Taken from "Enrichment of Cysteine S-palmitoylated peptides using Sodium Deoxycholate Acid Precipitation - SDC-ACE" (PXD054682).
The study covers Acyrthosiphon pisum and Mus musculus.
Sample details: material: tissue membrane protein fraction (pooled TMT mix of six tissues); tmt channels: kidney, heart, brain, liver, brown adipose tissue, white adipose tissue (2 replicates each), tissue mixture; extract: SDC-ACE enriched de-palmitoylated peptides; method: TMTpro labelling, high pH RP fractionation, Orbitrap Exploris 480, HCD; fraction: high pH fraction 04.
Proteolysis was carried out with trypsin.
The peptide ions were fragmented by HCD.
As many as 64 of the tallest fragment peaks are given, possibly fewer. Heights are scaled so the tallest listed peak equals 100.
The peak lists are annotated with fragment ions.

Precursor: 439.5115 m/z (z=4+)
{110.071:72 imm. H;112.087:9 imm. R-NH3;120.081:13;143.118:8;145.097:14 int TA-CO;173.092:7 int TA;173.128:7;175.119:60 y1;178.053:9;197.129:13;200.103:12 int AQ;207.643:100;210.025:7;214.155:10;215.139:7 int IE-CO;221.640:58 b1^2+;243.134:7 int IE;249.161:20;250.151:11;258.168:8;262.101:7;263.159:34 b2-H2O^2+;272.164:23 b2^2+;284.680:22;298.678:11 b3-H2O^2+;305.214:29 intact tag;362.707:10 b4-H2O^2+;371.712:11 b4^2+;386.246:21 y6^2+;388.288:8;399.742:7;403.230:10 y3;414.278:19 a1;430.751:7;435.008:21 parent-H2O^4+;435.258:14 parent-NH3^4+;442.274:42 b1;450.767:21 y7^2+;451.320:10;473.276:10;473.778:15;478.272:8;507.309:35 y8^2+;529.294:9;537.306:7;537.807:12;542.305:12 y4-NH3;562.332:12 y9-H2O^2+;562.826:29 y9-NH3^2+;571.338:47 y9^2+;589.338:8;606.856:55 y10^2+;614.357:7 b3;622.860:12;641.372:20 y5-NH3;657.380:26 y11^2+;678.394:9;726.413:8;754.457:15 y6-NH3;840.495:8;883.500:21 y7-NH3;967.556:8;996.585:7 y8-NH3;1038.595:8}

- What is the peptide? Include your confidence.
  [+304.2071]-HTAQIEIVRLDR
Confidence: 0.99

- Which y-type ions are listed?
  y1, y3, y6, y7, y8, y9, y10 and y11.

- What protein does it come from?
  Inositol 1,4,5-trisphosphate-gated calcium channel ITPR1 (Itpr1, P11881, Mus musculus), residues 2191 to 2202.